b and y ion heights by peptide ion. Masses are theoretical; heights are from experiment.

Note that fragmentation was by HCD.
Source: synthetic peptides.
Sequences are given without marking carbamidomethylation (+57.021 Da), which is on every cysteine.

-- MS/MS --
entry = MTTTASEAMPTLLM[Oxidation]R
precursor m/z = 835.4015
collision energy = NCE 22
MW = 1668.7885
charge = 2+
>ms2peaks
175.119 : 0.034 y1
233.095 : 0.045 b2
322.154 : 0.060 y2
334.143 : 0.018 b3
435.191 : 0.033 b4
435.238 : 0.094 y3
506.228 : 0.136 b5
548.323 : 0.040 y4
593.260 : 0.032 b6
668.834 : 0.020 y12²⁺
719.357 : 0.070 y13²⁺
722.303 : 0.078 b7
746.423 : 1.000 y6
793.340 : 0.179 b8
877.463 : 0.439 y7
924.380 : 0.145 b9
948.501 : 0.388 y8
1077.543 : 0.185 y9
1164.575 : 0.592 y10
1235.612 : 0.173 y11
1336.660 : 0.106 y12
1437.708 : 0.032 y13

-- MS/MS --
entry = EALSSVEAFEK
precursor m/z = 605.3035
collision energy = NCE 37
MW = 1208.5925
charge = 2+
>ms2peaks
147.113 : 0.240 y1
201.087 : 1.000 b2
276.155 : 0.336 y2
312.155 : 0.005 y5²⁺
314.171 : 0.075 b3
361.690 : 0.007 y6²⁺
401.203 : 0.017 b4
405.206 : 0.023 y7²⁺
423.224 : 0.577 y3
494.261 : 0.556 y4
587.304 : 0.027 b6
623.304 : 0.512 y5
716.346 : 0.014 b7
722.372 : 0.277 y6
809.404 : 0.453 y7
896.436 : 0.652 y8
1009.520 : 0.133 y9
1080.557 : 0.012 y10

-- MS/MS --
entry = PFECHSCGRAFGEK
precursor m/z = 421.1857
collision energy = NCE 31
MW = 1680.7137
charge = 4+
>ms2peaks
147.113 : 0.650 y1
245.128 : 0.223 b2
276.155 : 0.052 y2
333.177 : 0.178 y3
336.134 : 0.166 b5²⁺
374.171 : 0.145 b3
379.650 : 0.045 b6²⁺
382.706 : 0.067 y7²⁺
383.514 : 0.147 y10³⁺
401.499 : 0.017 b10³⁺
436.857 : 0.333 y11³⁺
450.522 : 0.044 b11³⁺
459.665 : 0.011 b7²⁺
462.721 : 0.246 y8²⁺
469.529 : 0.128 b12³⁺
479.871 : 0.165 y12³⁺
480.245 : 0.040 y4
506.237 : 1.000 y9²⁺
512.543 : 0.136 b13³⁺
528.894 : 0.915 y13³⁺
534.202 : 0.067 b4
551.282 : 0.065 y5
574.767 : 0.639 y10²⁺
601.745 : 0.035 b10²⁺
654.782 : 0.681 y11²⁺
671.261 : 0.024 b5
675.279 : 0.020 b11²⁺
703.790 : 0.057 b12²⁺
719.304 : 0.256 y12²⁺
758.293 : 0.018 b6
764.405 : 0.078 y7
924.436 : 0.089 y8
1011.468 : 0.194 y9
1148.527 : 0.012 y10

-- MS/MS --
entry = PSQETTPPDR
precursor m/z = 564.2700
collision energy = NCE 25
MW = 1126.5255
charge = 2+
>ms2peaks
175.119 : 0.178 y1
185.092 : 0.174 b2
313.151 : 0.177 b3
442.193 : 0.308 b4
472.228 : 0.234 y8²⁺
484.251 : 1.000 y4
515.744 : 0.056 y9²⁺
543.241 : 0.158 b5
585.299 : 0.301 y5
644.289 : 0.218 b6
686.347 : 0.521 y6
815.389 : 0.480 y7
943.448 : 0.299 y8
1030.480 : 0.363 y9

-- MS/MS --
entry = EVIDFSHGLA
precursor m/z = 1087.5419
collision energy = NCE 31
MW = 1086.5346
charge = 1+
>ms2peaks
229.118 : 0.203 b2
397.219 : 1.000 y4
484.251 : 0.323 y5
631.320 : 0.262 y6
691.330 : 0.165 b6
746.347 : 0.193 y7
828.389 : 0.309 b7
885.410 : 0.937 b8
998.494 : 0.470 b9

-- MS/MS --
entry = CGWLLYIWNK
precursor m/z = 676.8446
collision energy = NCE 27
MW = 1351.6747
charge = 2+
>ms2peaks
147.113 : 0.083 y1
218.059 : 0.380 b2
261.156 : 0.250 y2
404.139 : 1.000 b3
447.235 : 0.469 y3
517.223 : 0.326 b4
560.319 : 0.327 y4
568.319 : 0.028 y8²⁺
630.307 : 0.167 b5
723.382 : 0.718 y5
793.370 : 0.124 b6
836.466 : 0.791 y6
906.454 : 0.062 b7
949.551 : 0.773 y7
1092.534 : 0.018 b8
1135.630 : 0.248 y8
1192.651 : 0.104 y9

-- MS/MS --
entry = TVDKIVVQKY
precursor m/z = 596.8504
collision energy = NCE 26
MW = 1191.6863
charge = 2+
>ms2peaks
182.081 : 0.575 y1
201.123 : 0.619 b2
310.176 : 0.889 y2
316.150 : 0.206 b3
438.235 : 0.260 y3
444.245 : 0.163 b4
496.792 : 0.672 y8²⁺
506.314 : 0.188 b9²⁺
537.303 : 0.323 y4
546.327 : 0.085 y9²⁺
557.329 : 0.458 b5
636.372 : 0.483 y5
656.398 : 0.653 b6
749.456 : 0.357 y6
755.466 : 0.606 b7
877.551 : 0.226 y7
883.525 : 1.000 b8
992.578 : 0.890 y8

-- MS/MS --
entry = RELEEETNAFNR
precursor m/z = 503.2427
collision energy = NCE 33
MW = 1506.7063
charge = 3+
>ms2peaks
175.119 : 0.207 y1
218.619 : 0.020 y3²⁺
254.137 : 0.013 y4²⁺
264.642 : 0.014 b4²⁺
286.151 : 0.147 b2
289.162 : 0.415 y2
311.159 : 0.016 y5²⁺
329.164 : 0.016 b5²⁺
361.683 : 0.017 y6²⁺
393.685 : 0.013 b6²⁺
399.235 : 0.528 b3
426.204 : 0.025 y7²⁺
436.230 : 0.979 y3
444.209 : 0.054 b7²⁺
507.267 : 0.898 y4
528.278 : 0.965 b4
536.749 : 0.077 b9²⁺
621.310 : 0.867 y5
657.320 : 1.000 b5
722.358 : 0.375 y6
786.363 : 0.704 b6
851.401 : 0.094 y7
887.411 : 0.129 b7
980.443 : 0.014 y8
1001.453 : 0.091 b8
1072.491 : 0.015 b9

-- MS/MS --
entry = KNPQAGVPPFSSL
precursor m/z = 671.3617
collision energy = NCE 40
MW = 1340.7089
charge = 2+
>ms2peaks
132.102 : 0.310 y1
219.134 : 0.461 y2
243.145 : 0.215 b2
298.661 : 0.047 b6²⁺
306.166 : 0.083 y3
340.198 : 0.045 b3
348.195 : 0.037 b7²⁺
396.722 : 0.093 b8²⁺
445.248 : 0.023 b9²⁺
468.257 : 0.036 b4
539.294 : 0.090 b5
550.287 : 0.297 y5
596.315 : 0.187 b6
647.340 : 1.000 y6
695.383 : 0.878 b7
792.436 : 0.039 b8
1036.557 : 0.026 b10

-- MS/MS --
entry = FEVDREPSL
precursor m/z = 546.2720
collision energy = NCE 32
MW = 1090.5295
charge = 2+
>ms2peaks
132.102 : 0.054 y1
219.134 : 0.028 y2
277.118 : 0.389 b2
316.187 : 0.095 y3
376.187 : 0.009 b3
388.682 : 0.017 b6²⁺
408.217 : 0.008 y7²⁺
437.209 : 0.012 b7²⁺
445.229 : 0.005 y4
601.330 : 0.103 y5
647.315 : 0.029 b5
716.357 : 0.307 y6
776.357 : 0.126 b6
815.426 : 1.000 y7
873.410 : 0.006 b7
944.468 : 0.250 y8
960.442 : 0.067 b8